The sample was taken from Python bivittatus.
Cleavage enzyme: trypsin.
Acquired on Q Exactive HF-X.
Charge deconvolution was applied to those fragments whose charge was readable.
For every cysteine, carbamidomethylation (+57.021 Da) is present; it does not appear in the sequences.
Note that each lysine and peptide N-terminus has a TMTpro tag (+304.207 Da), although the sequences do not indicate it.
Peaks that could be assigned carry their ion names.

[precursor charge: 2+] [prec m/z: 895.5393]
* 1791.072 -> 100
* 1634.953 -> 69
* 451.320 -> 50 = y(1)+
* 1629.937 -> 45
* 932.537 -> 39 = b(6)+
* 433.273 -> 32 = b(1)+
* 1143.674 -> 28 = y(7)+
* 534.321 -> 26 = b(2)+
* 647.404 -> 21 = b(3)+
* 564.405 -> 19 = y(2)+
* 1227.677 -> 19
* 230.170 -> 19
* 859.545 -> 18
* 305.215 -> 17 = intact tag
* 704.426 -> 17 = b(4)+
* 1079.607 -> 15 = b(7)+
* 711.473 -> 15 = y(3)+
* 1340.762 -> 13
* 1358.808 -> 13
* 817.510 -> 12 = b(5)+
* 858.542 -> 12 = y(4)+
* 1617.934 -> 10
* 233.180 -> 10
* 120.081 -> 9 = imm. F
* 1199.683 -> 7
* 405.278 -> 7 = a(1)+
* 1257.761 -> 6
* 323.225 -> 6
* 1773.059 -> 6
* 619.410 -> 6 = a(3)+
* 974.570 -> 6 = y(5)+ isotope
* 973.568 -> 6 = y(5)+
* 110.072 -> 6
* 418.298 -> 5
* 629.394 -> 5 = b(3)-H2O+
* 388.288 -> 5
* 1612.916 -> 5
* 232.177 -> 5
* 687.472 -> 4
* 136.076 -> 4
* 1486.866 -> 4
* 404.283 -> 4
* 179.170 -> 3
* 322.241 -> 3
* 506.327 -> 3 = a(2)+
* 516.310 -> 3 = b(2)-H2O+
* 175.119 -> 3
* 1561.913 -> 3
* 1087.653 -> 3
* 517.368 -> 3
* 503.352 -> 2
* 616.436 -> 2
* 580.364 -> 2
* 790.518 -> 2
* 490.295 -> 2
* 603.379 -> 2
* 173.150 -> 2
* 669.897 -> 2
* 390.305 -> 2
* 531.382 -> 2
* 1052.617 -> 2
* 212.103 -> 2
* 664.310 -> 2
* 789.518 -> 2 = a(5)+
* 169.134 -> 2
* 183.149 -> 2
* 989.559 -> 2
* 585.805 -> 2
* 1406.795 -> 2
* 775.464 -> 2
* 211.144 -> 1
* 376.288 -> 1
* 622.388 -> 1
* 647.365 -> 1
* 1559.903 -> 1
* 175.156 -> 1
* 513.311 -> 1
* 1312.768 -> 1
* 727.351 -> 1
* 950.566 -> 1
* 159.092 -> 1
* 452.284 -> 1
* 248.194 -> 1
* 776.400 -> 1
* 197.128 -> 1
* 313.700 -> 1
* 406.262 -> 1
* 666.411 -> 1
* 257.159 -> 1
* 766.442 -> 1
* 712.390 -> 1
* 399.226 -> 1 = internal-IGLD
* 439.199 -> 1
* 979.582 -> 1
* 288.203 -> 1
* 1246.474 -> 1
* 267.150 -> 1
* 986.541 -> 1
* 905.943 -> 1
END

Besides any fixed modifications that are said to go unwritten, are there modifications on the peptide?
No, none to report.

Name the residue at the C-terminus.
Lysine [K].

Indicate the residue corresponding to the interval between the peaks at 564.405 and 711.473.
The separation is 147.068, consistent with phenylalanine (F) at residue mass 147.068.

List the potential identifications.
1) QTIGLDFFLK, 0.99